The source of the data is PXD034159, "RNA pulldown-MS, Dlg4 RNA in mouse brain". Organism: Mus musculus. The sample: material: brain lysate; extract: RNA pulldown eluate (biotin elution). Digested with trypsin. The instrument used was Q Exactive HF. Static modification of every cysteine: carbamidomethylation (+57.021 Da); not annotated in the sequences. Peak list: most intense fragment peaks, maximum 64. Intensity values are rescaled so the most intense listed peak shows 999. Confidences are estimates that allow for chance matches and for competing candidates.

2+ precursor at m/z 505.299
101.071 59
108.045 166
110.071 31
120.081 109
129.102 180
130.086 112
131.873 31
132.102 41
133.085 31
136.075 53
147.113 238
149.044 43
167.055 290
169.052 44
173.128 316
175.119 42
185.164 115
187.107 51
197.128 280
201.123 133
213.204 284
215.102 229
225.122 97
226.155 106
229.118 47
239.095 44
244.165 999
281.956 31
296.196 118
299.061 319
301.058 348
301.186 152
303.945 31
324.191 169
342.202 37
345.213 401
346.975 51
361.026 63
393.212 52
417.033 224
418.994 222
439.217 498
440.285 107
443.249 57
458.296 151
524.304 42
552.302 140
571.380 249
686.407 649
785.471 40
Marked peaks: 147.113 = y1, 244.165 = y2, 345.213 = y3, 458.296 = y4, 571.380 = y5, 686.407 = y6, 785.471 = y7, 225.122 = b2, 324.191 = b3, 439.217 = b4, 552.302 = b5, 129.102 = y1-H2O, 130.086 = y1-NH3, 226.155 = y2-H2O, 440.285 = y4-H2O, 197.128 = a2, 296.196 = a3, 524.304 = a5, 187.107 = internal VD-CO, 201.123 = internal DL-CO, 215.102 = internal VD, 229.118 = internal DL, 342.202 = internal DLL, 443.249 = internal DLLT, 101.071 = immonium Q
Likeliest peptide: (-17.03)-QLVDLLTPK
Estimated probability: 99%
Runners-up: -
Formula: C47H80N10O14
Matched intensity: 62%
Bonds covered: 7 of 8
From protein: IQ calmodulin-binding motif-containing protein 1 (Iqcb1, Q8BP00)
Residues: 276-284
Protein's organism: Mus musculus
Order not fixed by the main ion series: Q1-L2